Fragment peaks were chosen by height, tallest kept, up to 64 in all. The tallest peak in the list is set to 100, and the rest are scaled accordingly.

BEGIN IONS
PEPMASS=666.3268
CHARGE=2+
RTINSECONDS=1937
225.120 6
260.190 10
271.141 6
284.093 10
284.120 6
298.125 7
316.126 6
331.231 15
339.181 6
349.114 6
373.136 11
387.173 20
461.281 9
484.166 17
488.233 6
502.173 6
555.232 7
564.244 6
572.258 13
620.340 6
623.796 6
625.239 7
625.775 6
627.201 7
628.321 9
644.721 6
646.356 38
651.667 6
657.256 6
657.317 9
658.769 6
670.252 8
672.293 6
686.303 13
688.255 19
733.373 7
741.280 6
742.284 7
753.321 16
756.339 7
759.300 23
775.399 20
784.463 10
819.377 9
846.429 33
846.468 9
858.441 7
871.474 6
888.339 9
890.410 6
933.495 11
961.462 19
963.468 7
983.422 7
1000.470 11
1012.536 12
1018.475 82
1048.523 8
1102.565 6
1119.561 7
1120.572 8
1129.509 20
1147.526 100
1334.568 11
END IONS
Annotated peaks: 331.231 (y3) | 646.356 (y5) | 775.399 (y6) | 846.429 (y7) | 961.462 (y8) | 1018.475 (y9) | 1147.526 (y10) | 686.303 (b7) | 1000.470 (y9-H2O) | 1129.509 (y10-H2O) | 983.422 (b9-H2O) | 657.317 (precursor-H2O^2) | 373.136 (internal EGDA)
Call: ALEGDAEWEAKI
Estimated confidence: 99%
Other candidates: none close
Monoisotopic mass: 1330.6405 Da | Precursor error: -1.1 ppm | Intensity explained: 47% | Backbone bonds with an ion: 7 of 11 | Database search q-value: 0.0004 | From protein: Elongation factor Tu (tufA, P0A6N3) | Protein's organism: Escherichia coli | Observed mass: 1330.639 Da

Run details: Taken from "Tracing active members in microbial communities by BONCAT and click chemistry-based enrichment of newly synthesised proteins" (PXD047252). The study covers Saccharomyces cerevisiae and Escherichia coli str. K-12 substr. W3110. Sample conditions: extract: newly synthesised protein eluate (amino acid-blocked streptavidin beads). Peptides were generated by digestion with trypsin. For these measurements the instrument was Bruker Daltonics timsTOF series.